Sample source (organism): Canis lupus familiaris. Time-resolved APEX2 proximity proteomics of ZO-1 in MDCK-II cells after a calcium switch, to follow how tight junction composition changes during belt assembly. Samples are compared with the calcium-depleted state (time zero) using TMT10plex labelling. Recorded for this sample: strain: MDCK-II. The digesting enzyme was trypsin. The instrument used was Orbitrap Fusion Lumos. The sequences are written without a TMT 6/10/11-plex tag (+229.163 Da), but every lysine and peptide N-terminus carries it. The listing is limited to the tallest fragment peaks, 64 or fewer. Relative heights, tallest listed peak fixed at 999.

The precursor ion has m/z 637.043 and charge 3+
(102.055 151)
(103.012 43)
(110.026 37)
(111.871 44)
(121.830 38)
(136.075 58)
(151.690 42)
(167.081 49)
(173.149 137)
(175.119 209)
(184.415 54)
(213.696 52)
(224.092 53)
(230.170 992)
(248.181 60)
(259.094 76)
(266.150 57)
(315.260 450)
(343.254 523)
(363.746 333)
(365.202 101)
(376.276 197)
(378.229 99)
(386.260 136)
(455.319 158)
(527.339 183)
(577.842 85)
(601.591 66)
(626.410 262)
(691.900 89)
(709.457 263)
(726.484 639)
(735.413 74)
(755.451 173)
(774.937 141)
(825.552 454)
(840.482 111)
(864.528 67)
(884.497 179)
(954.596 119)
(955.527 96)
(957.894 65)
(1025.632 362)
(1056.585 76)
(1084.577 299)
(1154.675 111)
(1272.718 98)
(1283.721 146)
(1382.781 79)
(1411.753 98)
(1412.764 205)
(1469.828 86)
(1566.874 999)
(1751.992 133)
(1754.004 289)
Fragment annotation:
mz,ion
175.119,y_1 +R
726.484,y_4 +PKP
363.746,y_4^2
825.552,y_5 +V
954.596,y_6 +E
1025.632,y_7 +A
1154.675,y_8 +E
577.842,y_8^2
1283.721,y_9 +E
1382.781,y_10 +V
691.900,y_10^2
1469.828,y_11 +S
735.413,y_11^2
1566.874,y_12 +P
343.254,b_1 +L
527.339,b_3 +PS
626.410,b_4 +V
755.451,b_5 +E
884.497,b_6 +E
955.527,b_7 +A
1084.577,b_8 +E
709.457,y_4-NH3
774.937,y_12-H2O^2
315.260,a_1
1056.585,a_8
259.094,int(EE)
455.319,int(PK)
102.055,imm E
230.170,intact tag
Candidates:
1) LPSVEEAEVPKPR (confidence 99%)
Elemental formula: C80[13C]8H147N19[15N]2O25
Monoisotopic mass: 1908.1086 Da
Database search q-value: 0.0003
Neutral mass: 1908.107 Da
Residues whose order the peaks leave open: P10-P12